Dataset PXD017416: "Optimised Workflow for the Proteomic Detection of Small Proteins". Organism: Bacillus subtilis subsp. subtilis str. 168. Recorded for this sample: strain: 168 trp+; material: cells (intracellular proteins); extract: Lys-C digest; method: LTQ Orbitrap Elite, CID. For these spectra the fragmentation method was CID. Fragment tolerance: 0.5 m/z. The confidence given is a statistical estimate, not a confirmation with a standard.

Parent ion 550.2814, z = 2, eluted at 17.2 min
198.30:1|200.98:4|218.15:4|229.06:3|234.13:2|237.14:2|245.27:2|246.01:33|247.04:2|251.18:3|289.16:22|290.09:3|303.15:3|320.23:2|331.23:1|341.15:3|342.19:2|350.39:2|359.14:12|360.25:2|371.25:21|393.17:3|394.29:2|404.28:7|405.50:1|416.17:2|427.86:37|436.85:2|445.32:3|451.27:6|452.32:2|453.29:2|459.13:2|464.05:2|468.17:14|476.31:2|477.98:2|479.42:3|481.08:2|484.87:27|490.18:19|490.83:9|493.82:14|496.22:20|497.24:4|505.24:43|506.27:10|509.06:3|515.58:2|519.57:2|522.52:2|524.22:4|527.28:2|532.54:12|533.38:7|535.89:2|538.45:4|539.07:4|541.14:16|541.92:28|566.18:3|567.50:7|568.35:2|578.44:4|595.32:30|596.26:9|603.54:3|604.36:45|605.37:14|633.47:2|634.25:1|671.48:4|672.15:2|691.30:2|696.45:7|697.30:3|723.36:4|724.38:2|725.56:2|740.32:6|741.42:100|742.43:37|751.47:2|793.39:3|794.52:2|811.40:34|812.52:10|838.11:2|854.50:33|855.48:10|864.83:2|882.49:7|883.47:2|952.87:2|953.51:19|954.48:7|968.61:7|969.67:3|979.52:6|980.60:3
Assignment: MNIHVTDAAK (confident)
Chemical formula: C46H78N14O15S
Monoisotopic mass: 1098.5492 Da
Error: -0.8 ppm
Matched intensity: 73%
Protein: Uncharacterized protein YqkB (yqkB, P54565)
Species: Bacillus subtilis
Precursor neutral mass: 1098.548 Da
Stretches of unproven order: none
Explained peaks: b2-NH3 229.06; b2 246.01; y3 289.16; b3-H2O 341.15; b3 359.14; b3 isotope 360.25; y7++ 371.25; y4 404.28; y8++ 427.86; a4 468.17; y9++ 484.87; b4 496.22; b4 isotope 497.24; y5 505.24; y5 isotope 506.27; precursor-H2O++ 541.14; b5 595.32; b5 isotope 596.26; y6 604.36; y6 isotope 605.37; b6 696.45; b6 isotope 697.30; y7-H2O 723.36; y7 741.42; y7 isotope 742.43; b7-H2O 793.39; b7 811.40; b7 isotope 812.52; y8 854.50; y8 isotope 855.48; b8 882.49; b8 isotope 883.47; b9 953.51; b9 isotope 954.48; y9 968.61; y9 isotope 969.67